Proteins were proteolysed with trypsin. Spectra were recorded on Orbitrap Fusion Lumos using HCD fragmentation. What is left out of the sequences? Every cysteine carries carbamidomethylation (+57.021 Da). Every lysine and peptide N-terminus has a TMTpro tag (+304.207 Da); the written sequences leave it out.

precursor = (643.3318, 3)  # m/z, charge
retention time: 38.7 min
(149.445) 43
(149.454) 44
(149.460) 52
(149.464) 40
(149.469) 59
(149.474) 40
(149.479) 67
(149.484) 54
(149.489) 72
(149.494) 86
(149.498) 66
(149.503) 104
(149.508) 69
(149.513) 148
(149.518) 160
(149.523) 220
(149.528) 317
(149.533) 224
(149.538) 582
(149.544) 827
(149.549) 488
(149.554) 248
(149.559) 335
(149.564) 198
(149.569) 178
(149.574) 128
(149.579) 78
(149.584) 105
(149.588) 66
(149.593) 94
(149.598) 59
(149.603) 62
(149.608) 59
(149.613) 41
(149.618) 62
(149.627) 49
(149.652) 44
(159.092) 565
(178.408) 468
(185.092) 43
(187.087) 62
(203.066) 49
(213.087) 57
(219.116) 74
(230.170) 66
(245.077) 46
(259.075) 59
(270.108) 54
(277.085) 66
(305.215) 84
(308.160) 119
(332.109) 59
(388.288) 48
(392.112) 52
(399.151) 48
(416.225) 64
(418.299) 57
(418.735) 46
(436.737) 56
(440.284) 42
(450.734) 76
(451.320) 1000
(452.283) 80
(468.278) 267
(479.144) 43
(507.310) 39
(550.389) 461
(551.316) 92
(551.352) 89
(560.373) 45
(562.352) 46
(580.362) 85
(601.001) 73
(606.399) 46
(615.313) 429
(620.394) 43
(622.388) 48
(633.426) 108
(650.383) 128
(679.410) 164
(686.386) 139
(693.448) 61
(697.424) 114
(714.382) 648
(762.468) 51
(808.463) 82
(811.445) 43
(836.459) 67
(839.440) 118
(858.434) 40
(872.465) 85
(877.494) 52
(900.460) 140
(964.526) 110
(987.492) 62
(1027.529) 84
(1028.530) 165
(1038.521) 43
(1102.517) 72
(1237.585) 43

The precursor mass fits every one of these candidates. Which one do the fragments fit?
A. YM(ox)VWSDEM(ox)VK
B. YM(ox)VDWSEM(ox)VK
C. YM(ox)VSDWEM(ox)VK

A
Compare the matched b and y ions: 10 for A, 7 for B and 7 for C.

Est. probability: 99%
Labelled peaks: immonium W (159.092), whole tag (305.215), internal SDE (332.109), internal DEM(ox) (392.112), a1+ (440.284), y1+ (451.320), b1+ (468.278), internal SDEM(ox) (479.144), y2+ (550.389), b2-CH4SO+ (551.316), b2+ (615.313), y3-CH4SO+ (633.426), b3-CH4SO+ (650.383), y3-H2O+ (679.410), a3+ (686.386), y3+ (697.424), b3+ (714.382), y4-CH4SO+ (762.468), y4-H2O+ (808.463), b4-CH4SO+ (836.459), a4+ (872.465), y5-CH4SO+ (877.494), b4+ (900.460), y6-CH4SO+ (964.526), b5+ (987.492), y6+ (1028.530), b6-CH4SO+ (1038.521), b6+ (1102.517)